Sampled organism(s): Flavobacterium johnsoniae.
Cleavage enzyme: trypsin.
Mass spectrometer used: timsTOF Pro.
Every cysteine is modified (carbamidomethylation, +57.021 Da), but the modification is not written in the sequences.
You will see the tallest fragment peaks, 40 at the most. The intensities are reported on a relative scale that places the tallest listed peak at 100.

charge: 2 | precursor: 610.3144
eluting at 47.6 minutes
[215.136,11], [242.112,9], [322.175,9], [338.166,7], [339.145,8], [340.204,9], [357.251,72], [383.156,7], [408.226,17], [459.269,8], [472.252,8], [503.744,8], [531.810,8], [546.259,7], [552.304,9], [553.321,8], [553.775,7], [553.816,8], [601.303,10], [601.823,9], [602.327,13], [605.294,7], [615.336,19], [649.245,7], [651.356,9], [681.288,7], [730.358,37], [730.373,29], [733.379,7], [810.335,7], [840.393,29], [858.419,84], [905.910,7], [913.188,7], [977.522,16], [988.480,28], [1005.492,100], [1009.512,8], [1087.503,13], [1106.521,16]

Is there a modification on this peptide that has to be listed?
Negative.

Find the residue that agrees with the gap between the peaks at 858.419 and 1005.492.
The separation is 147.073, consistent with phenylalanine (F) at residue mass 147.068.

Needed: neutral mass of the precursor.
The expression (m/z − 1.00728) × 2 evaluates to 1218.614 Da.

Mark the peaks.
215.136 is b2, 357.251 is y3, 472.252 is b4-H2O, 553.775 is y9++, 601.303 is precursor-H2O++, 605.294 is b5, 615.336 is y5, 730.358 is y6, 858.419 is y7, 988.480 is y8-NH3, 1005.492 is y8, 1106.521 is y9

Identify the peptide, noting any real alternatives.
1. LTFQDEEPIK (prob. 99%)